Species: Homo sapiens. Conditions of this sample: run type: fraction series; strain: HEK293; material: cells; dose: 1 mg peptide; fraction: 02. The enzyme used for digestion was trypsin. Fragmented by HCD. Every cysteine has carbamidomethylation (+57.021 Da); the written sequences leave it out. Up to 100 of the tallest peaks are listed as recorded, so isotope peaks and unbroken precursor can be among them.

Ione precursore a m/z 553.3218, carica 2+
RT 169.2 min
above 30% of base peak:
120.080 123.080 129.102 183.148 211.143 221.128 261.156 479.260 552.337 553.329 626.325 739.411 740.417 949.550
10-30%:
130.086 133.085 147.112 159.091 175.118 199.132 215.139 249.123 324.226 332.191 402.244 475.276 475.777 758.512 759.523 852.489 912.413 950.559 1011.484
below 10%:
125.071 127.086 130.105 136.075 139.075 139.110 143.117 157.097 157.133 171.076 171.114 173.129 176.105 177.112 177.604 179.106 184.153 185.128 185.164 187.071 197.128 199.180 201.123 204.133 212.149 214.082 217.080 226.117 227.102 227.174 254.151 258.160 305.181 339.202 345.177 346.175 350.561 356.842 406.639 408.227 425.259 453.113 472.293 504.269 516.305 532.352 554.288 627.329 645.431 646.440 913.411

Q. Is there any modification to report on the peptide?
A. Yes, it is modified: carbamylation on the N-terminus.

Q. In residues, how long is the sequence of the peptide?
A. 9 residues in total.

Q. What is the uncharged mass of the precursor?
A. Using (m/z − 1.00728) × 2, the mass is 1104.629 Da.

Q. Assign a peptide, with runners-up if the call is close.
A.
#1 (+43.01)-IPILFFANK (confidence 99%)

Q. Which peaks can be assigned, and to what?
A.
ion	m/z
immonium F	120.08
a1	129.10
y1-NH3	130.09
a1 isotope	130.11
y1	147.11
b1	157.10
int(PI-CO)	183.15
int(PI-CO) isotope	184.15
int(IL-CO)	199.18
int(PI)	211.14
int(PI) isotope	212.15
int(IL)	227.17
b2	254.15
y2	261.16
int(PIL)	324.23
y3	332.19
int(LFF)	408.23
y8(2+)	475.28
y8(2+) isotope	475.78
y4	479.26
y5	626.33
y5 isotope	627.33
y6	739.41
y6 isotope	740.42
y7	852.49
y8	949.55
y8 isotope	950.56